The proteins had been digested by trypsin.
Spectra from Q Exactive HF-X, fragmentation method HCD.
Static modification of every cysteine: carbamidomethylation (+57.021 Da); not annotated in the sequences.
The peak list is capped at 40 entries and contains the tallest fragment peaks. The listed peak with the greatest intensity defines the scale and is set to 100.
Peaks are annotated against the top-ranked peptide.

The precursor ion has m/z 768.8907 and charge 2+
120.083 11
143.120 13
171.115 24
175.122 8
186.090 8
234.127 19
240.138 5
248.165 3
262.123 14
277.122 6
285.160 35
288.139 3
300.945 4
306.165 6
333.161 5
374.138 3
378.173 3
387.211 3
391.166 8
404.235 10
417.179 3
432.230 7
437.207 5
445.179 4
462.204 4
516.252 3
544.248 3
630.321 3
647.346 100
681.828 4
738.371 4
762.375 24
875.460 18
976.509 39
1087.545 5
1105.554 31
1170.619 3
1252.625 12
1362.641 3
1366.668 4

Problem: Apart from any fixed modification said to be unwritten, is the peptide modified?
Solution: No, none to report.

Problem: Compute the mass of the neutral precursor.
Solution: 1535.767 Da, obtained as 2 × (m/z − 1.00728).

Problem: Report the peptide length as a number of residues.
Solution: The peptide is 13 residues long.

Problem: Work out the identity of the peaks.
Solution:
175.122: y1
306.165: y2
437.207: y3
647.346: y5
762.375: y6
875.460: y7
976.509: y8
1105.554: y9
1252.625: y10
1366.668: y11
171.115: b2
285.160: b3
432.230: b4
630.321: y5-NH3
1087.545: y9-H2O
544.248: b5-NH3
143.120: a2
404.235: a4
186.090: internal AN
234.127: internal NF-CO
262.123: internal NF
277.122: internal FE
333.161: internal ANF
378.173: internal FET
391.166: internal NFE
462.204: internal ANFE
120.083: imm F

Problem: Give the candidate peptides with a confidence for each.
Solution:
  VANFETLDPLMMR | 99%

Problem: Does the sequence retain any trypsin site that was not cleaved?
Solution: None present.

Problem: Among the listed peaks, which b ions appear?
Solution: b2, b3 and b4.